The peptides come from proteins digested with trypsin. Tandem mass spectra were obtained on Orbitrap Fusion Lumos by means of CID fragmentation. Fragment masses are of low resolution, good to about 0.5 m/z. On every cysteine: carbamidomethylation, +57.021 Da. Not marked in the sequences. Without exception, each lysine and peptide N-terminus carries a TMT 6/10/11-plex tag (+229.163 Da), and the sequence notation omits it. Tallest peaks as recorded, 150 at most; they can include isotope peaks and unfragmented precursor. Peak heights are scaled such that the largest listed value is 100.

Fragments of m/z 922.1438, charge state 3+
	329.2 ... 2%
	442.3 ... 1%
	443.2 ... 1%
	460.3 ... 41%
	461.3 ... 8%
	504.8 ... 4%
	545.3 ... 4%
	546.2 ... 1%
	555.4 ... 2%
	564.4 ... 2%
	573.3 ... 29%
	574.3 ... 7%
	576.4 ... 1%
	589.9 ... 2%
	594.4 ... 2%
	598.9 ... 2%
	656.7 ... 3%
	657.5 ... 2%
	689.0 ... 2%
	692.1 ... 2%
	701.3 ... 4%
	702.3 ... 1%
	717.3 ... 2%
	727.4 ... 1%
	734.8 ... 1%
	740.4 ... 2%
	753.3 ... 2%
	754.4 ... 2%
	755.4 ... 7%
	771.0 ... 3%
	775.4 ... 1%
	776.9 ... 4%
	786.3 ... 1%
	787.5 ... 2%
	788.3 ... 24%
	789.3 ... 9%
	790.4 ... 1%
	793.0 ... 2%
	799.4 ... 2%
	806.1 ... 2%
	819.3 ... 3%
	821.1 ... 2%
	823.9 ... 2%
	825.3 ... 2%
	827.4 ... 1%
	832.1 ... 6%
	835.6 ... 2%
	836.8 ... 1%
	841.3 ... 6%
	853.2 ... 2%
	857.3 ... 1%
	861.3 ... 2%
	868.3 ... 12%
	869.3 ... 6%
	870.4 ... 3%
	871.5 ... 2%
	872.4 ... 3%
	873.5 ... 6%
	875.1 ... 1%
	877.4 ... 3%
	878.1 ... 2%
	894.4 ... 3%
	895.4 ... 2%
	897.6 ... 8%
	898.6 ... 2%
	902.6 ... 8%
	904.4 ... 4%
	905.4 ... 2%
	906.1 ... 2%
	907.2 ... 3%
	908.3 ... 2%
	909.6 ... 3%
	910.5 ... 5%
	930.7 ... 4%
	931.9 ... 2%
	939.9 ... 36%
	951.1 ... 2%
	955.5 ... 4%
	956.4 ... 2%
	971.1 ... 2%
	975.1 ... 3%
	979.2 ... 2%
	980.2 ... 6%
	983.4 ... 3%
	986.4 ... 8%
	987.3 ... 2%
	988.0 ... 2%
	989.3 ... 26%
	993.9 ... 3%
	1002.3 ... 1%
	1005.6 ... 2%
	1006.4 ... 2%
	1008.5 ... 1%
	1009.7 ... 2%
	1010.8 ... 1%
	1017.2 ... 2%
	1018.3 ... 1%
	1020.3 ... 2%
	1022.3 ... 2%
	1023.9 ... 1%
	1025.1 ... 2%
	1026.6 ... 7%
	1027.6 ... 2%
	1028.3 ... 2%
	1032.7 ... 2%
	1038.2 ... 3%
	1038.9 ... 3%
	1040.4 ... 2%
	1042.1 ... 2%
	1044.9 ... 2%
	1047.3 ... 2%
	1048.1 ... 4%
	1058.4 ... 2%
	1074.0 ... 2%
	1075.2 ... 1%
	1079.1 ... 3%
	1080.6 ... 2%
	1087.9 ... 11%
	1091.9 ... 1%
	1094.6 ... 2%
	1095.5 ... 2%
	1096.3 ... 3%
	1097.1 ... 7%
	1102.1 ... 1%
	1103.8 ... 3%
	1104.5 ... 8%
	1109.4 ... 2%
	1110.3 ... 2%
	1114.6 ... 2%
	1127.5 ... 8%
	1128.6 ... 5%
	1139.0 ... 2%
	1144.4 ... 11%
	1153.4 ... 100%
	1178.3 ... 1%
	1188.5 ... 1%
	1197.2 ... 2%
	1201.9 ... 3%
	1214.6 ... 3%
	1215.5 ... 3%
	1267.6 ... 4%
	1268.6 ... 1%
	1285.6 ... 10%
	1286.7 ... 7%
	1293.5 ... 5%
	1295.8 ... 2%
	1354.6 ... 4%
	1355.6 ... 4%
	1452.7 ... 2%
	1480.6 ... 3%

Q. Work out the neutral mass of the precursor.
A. In daltons, 2763.410, from (m/z − 1.00728) × 3.

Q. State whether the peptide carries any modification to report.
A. Yes, it is modified: phosphorylation on S12.

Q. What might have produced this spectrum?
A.
1. VSEPLLSATSAS[Phospho]PTQVVSQLPMGR	strong

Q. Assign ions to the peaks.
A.
mz,ion
1153.4,b20 2+
460.3,y4
939.9,b16 2+ or b17-H3PO4 2+
573.3,y5
989.3,b17 2+
788.3,y7
868.3,b6
1087.9,b19-H2O 2+ or b19-NH3 2+
1144.4,b20-H2O 2+ or b20-NH3 2+
1285.6,b11
789.3,y7 iso1
986.4,y9
1127.5,b9
461.3,y4 iso1
1026.6,b8
1286.7,b11 iso1
574.3,y5 iso1
755.4,b5
1128.6,b9 iso1
545.3,b3
955.5,b7
1354.6,b12-H3PO4
701.3,y6
1355.6,b12-H3PO4 iso1
1214.6,b10
656.7,y12 2+
740.4,y13 2+
1005.6,y19 2+
987.3,y9 iso1
329.2,b1
1027.6,b8 iso1
956.4,b7 iso1
546.2,b3 iso1
702.3,y6 iso1

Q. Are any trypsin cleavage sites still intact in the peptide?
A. It has none.

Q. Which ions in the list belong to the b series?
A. b1, b3, b5, b6, b7, b8, b9, b10, b11, b17 and b20.